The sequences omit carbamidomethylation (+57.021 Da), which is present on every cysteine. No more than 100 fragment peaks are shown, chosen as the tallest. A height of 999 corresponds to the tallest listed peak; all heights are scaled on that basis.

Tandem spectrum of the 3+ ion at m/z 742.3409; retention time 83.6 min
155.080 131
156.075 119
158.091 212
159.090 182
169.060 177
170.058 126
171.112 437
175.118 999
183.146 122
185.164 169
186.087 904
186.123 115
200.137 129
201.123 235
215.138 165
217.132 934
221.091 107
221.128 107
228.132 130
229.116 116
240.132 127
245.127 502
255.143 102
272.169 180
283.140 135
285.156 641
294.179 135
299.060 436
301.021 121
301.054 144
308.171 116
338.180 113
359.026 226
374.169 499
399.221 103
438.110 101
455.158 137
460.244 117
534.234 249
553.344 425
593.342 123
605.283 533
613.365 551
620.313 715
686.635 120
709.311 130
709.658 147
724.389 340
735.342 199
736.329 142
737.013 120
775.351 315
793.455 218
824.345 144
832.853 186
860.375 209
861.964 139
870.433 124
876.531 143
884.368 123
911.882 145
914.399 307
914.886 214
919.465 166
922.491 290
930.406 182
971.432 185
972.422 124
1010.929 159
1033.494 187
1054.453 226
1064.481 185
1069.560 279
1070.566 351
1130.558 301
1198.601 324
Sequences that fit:
- VANLYDMIHPNALDNMTVR with a calcium ion in place of two protons (+37.947 Da) (unlocalised) [strong]
Protein: Peroxiredoxin (bcp3, A0A0K2GCR5); Residues: 104-122; Observed mass: 2224.001 Da
Peak assignments: {"158.091": "y1-NH3", "171.112": "b2", "175.118": "y1", "245.127": "y4-NH3 2+", "283.140": "int(PNA)", "285.156": "b3", "460.244": "y8 2+", "620.313": "y5", "735.342": "y6", "736.329": "precursor-H2O 3+", "824.345": "y14-NH3 2+", "832.853": "y14 2+", "860.375": "b15 2+", "914.399": "y15 2+", "919.465": "y8", "1033.494": "y9", "1054.453": "y18-H2O 2+", "1130.558": "y10"}

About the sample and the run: The biological source of the sample is Nitrospira moscoviensis. The sample: run type: fraction series; strain: M-1; genome: NZ_CP011801.1; material: cells; medium: NOB mineral salts medium with nitrite; setting: membrane bioreactor, steady state; extract: soluble protein fraction, high pH reversed-phase fractionated; fraction: high pH fraction 6. The protease here was trypsin. The mass spectrometer used for acquisition was Q Exactive.